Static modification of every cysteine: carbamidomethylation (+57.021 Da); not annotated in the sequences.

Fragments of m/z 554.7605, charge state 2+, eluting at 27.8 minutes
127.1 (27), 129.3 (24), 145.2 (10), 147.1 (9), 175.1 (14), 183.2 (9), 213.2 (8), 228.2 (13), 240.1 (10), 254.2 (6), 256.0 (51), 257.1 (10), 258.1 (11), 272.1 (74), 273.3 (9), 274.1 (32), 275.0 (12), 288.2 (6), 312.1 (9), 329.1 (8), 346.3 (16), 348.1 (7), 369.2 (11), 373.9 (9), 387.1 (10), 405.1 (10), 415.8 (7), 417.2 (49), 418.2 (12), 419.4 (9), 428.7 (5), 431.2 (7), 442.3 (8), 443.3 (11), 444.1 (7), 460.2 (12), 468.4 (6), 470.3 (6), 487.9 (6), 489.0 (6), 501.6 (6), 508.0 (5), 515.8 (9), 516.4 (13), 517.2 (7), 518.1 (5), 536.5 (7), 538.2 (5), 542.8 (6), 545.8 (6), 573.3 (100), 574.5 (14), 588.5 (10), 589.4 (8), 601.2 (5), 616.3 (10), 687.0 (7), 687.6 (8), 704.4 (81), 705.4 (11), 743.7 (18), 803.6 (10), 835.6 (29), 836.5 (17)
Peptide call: GSEMMGVAAQK
Match confidence: almost certain
Elemental formula: C44H77N13O16S2 | Mass error: +1.1 ppm | Backbone bonds with an ion: 8 of 10 | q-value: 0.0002 | Protein match: Branched-chain-amino-acid aminotransferase (ilvE, A0A1P8QTZ3) | Measured neutral mass: 1107.506 Da | Order not fixed by the main ion series: G1-S2, A9-Q10
Assignments:
- 147.1: y_1
- 346.3: y_3
- 417.2: y_4
- 516.4: y_5
- 573.3: y_6
- 704.4: y_7
- 145.2: b_2
- 274.1: b_3
- 405.1: b_4
- 127.1: b_2-H2O
- 256.0: b_3-H2O
- 387.1: b_4-H2O
- 545.8: precursor-H2O^2
- 418.2: y_4 isotope
- 574.5: y_6 isotope
- 705.4: y_7 isotope

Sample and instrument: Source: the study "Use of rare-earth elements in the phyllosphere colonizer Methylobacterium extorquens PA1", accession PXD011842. Sample organism: Methylorubrum extorquens PA1. Experimental condition: strain: PA1; material: bacterial cells. For digestion, trypsin was used. Recorded with HCD fragmentation (instrument: Orbitrap Fusion). Low-resolution MS/MS; allow 0.5 m/z on fragment masses.